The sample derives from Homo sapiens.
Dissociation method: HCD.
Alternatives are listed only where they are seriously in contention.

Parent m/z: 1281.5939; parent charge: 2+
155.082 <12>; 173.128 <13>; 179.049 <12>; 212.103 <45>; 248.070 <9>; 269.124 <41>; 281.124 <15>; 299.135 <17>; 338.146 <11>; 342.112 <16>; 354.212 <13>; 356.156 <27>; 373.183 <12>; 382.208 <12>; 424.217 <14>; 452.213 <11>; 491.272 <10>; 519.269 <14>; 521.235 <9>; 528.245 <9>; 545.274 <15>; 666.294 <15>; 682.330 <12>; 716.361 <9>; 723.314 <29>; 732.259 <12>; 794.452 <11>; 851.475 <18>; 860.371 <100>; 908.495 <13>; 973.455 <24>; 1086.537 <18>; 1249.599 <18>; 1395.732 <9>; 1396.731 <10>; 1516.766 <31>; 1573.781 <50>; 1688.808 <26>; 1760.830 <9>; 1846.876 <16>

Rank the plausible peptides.
SLGPNSC[Carbamidomethyl]SAN[Deamidated]GPGLYLIHGPNLYC[Carbamidomethyl]
Match confidence: high, 99%

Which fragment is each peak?
860.371 = y7, 1573.781 = y14, 212.103 = internal PN, 269.124 = internal GPN, 1516.766 = y13, 723.314 = y6, 356.156 = internal GPNS, 1688.808 = y15, 973.455 = y8, 1249.599 = y10, 1086.537 = y9, 299.135 = internal PNS, 342.112 = y2, 1846.876 = y17, 666.294 = y5, 281.124 = internal PNS-H2O, 173.128 = a2, 155.082 = internal GP, 382.208 = internal LGPN, 179.049 = y1, 452.213 = b5-NH3, 248.070 = internal SC[Carbamidomethyl]